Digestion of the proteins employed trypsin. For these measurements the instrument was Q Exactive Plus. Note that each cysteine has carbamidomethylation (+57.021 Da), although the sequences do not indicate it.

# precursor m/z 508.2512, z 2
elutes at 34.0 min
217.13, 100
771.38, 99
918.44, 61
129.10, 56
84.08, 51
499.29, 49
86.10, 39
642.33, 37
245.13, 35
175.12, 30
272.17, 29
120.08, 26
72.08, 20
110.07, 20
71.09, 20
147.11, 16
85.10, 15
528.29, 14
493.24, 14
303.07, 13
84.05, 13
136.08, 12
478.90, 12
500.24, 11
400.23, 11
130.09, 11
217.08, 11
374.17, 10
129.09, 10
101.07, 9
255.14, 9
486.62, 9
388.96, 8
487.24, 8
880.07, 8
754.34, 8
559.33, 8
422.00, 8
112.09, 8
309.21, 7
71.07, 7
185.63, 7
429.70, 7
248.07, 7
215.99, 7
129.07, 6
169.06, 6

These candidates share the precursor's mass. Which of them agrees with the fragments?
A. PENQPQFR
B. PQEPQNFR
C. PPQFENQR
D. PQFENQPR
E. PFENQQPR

The answer is E.

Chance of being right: 0.99
Peak identities: a2 = 217.13 | y6 = 771.38 | y7 = 918.44 | y5 = 642.33 | b2 = 245.13 | y1 = 175.12 | y2 = 272.17 | imm F = 120.08 | y4 = 528.29 | imm E-H2O = 84.05 | y3 = 400.23 | b3 = 374.17 | imm Q = 101.07 | y2-NH3 = 255.14 | imm R-NH3 = 112.09